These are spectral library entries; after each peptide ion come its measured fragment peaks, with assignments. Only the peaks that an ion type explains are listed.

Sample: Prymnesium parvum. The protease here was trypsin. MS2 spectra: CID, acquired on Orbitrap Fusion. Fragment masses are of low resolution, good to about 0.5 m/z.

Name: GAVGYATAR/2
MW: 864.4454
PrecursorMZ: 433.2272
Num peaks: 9
129.2 289 b2
175.1 240 y1
228.2 528 b3
246.1 421 y2
347.2 431 y3
418.3 999 y4
448.3 423 b5
519.3 306 b6
638.3 653 y6
Est. probability: 0.99

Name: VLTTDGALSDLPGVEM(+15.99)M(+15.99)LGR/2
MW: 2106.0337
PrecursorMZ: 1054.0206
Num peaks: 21
569.2 74 b6-H2O
640.3 48 b7-H2O
768.5 128 y6
771.3 132 b8
897.5 122 y17²⁺
924.6 66 y8
955.4 47 b10-H2O
973.6 323 b10
1021.5 999 y9
1022.5 319 y9 iso1
1044.9 111 precursor-H2O²⁺
1068.4 111 b11-H2O
1086.6 262 b11
1087.5 59 b11 iso1
1134.6 173 y10
1135.6 82 y10 iso1
1321.7 71 b14-H2O
1336.4 189 y12
1339.7 53 b14
1449.7 97 y13
1615.8 47 b16
Est. probability: 0.99

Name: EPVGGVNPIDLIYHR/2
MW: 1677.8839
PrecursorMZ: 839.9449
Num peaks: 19
312.2 23 y2
422.3 85 b5-H2O
475.3 131 y3
476.3 27 y3 iso1
521.2 68 b6-H2O
588.4 51 y4
701.5 116 y5
726.9 44 y13²⁺
732.4 21 b8-H2O
775.5 97 y14²⁺
831.4 999 precursor-H2O²⁺
978.5 36 b10
1026.5 134 y8
1027.4 48 y8 iso1
1140.7 90 y9
1204.6 28 b12
1205.8 17 b12 iso1
1353.8 32 y12
1504.7 26 b14
Est. probability: 0.99

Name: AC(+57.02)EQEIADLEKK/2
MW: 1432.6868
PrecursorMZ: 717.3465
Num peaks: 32
232.1 314 b2
275.2 513 y2
352.2 128 y6²⁺
361.1 249 b3
404.3 209 y3
472.1 403 b4-NH3
489.1 194 b4
517.3 912 y4
518.3 376 y4 iso1
618.2 481 b5
632.5 396 y5
681.8 227 y11²⁺
685.4 204 y6-H2O
686.4 317 y6-NH3
703.4 996 y6
704.4 357 y6 iso1
708.8 999 precursor-H2O²⁺
731.2 236 b6
816.6 496 y7
817.6 174 y7 iso1
917.4 299 b8
927.5 202 y8-H2O
928.4 133 y8-H2O iso1
945.5 390 y8
946.7 151 y8 iso1
1030.5 184 b9
1055.6 161 y9-H2O
1056.5 218 y9-NH3
1073.6 169 y9
1159.5 663 b10
1202.6 655 y10
1203.5 243 y10 iso1
Est. probability: 0.99